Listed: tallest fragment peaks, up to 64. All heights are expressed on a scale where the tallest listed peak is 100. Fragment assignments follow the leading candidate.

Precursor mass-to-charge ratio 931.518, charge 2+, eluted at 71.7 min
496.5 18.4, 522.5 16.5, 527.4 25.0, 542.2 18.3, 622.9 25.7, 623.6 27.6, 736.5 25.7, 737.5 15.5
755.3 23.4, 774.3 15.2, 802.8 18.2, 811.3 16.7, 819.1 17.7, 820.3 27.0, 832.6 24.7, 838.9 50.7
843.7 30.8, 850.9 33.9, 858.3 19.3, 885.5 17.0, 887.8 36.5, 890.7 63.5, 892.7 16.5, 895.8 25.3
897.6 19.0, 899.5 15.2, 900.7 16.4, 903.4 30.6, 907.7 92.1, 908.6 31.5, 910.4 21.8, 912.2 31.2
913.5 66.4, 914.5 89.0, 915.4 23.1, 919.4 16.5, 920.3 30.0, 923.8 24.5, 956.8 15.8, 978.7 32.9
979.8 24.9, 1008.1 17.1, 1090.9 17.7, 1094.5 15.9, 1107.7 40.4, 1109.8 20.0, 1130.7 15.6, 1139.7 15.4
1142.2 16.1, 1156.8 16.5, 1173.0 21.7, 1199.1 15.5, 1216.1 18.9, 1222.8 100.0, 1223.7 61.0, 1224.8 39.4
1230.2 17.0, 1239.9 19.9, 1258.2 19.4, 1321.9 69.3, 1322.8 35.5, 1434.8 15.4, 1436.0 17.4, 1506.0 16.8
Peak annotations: 522.5 y4+; 623.6 y5+ +T; 736.5 y6+ +L; 850.9 y7+ +N; 907.7 y8+ +G; 978.7 y9+ +A; 1107.7 y10+ +E; 1222.8 y11+ +D; 1321.9 y12+ +V; 1434.8 y13+ +L; 1506.0 y14+ +A; 1239.9 b13+; 832.6 y7-H2O+; 737.5 y6+ isotope; 908.6 y8+ isotope; 979.8 y9+ isotope; 1223.7 y11+ isotope; 1322.8 y12+ isotope
Sequence: IGSVALVDEAGNLTYVIK (very high, 99%)
PTMs: none
Bonds covered: 11 of 17
From protein: Ig-like domain (Group 3) (SAMN02745229_03264, A0A1M6C3D4)
Residues: 555-572
Protein's organism: Butyrivibrio fibrisolvens
Observed mass: 1861.021 Da

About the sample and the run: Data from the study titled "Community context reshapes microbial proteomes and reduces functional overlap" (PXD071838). The protein sample was treated with trypsin for digestion. Dissociation method: CID. Expect fragment mass errors of up to 0.5 m/z.